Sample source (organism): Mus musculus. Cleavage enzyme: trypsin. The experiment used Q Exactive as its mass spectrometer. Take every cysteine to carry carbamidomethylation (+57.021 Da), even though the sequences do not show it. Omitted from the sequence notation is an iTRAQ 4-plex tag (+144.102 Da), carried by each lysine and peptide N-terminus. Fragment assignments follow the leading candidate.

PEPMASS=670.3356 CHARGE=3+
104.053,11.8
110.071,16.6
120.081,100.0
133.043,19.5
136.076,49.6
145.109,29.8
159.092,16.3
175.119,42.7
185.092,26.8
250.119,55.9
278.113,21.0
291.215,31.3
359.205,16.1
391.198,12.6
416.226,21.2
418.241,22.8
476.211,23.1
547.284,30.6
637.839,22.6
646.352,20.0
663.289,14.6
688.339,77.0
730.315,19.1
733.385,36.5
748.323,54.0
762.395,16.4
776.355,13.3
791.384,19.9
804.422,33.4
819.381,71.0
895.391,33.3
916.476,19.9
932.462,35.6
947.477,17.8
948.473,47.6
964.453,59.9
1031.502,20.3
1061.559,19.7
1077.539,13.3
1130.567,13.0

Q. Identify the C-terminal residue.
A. Arginine (R).

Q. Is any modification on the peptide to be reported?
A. No modifications to list.

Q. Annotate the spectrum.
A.
175.119 y1 +R
418.241 y4 +GVS
547.284 y5 +E
646.352 y6 +V
733.385 y7 +S
804.422 y8 +A
964.453 y9 +C
1077.539 y10 +L
416.226 b3 +GVD
688.339 b6 +SQG
819.381 b7 +M
932.462 b8 +L
791.384 a7
104.053 imm(M)
133.043 imm(C(cam))
145.109 intact tag

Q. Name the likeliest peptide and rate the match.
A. GVDSQGMLLCASVEGVSR [0.99]